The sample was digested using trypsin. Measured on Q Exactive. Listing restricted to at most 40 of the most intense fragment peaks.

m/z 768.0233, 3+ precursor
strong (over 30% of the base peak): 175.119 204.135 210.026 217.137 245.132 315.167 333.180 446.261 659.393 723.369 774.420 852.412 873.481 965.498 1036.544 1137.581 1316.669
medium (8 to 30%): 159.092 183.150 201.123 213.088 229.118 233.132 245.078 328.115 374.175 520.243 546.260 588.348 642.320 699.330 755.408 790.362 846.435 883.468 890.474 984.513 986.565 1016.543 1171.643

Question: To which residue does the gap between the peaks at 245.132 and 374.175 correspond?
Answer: The two peaks differ by 129.043; this matches glutamate (E), residue mass 129.043.

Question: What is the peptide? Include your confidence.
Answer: MIETAVEM[Oxidation]DETALENYLEGK, 99%

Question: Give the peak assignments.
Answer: int. VE-CO (201.123), y2 (204.135), a2 (217.137), int. VE (229.118), int. DE (245.078), b2 (245.132), y3-H2O (315.167), y3 (333.180), b3 (374.175), y4 (446.261), int. LENY (520.243), b5 (546.260), y6 (723.369), y7 (852.412), y8 (965.498), y9 (1036.544), y10 (1137.581)

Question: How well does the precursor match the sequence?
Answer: Theoretical m/z 768.0204; mass error +3.8 ppm.

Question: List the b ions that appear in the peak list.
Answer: b2, b3 and b5.